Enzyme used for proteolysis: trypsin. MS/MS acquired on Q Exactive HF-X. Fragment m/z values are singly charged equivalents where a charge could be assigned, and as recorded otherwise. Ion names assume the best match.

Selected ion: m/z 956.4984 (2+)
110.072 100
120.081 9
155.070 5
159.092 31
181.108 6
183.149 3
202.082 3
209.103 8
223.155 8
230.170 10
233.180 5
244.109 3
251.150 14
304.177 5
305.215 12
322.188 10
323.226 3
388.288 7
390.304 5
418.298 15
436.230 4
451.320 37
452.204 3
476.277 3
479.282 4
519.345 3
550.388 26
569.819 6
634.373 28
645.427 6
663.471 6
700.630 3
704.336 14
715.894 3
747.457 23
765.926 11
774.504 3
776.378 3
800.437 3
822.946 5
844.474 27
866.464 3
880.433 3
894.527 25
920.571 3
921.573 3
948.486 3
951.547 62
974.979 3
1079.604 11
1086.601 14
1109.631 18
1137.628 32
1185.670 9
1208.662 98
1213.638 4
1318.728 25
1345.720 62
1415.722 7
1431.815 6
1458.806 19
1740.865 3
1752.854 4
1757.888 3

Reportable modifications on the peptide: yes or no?
Yes, a TMTpro tag on the N-terminus.

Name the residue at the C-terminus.
Tyrosine, i.e. Y.

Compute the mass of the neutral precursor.
It comes to 1910.982 Da, via (m/z − 1.00728) × 2.

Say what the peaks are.
704.336: y6, 418.298: b1, 519.345: b2, 634.373: b3, 747.457: b4, 894.527: b5, 951.547: b6, 1137.628: b7, 1208.662: b8, 1345.720: b9, 1458.806: b10, 390.304: a1, 1109.631: a7, 181.108: int. AH-CO, 202.082: int. NS, 209.103: int. AH, 223.155: int. HL-CO, 244.109: int. GW, 251.150: int. HL, 322.188: int. AHL, 436.230: int. HLAN, 452.204: int. GWAH, 110.072: immonium H, 120.081: immonium F, 159.092: immonium W, 305.215: tag ion

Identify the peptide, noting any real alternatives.
- [TMTpro]-LTDLFGWAHLANSY: 99%

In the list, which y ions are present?
y6.

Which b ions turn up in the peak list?
b1, b2, b3, b4, b5, b6, b7, b8, b9 and b10.

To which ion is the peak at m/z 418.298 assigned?
m/z 418.298 is b1: the first residue (L), charge 1+.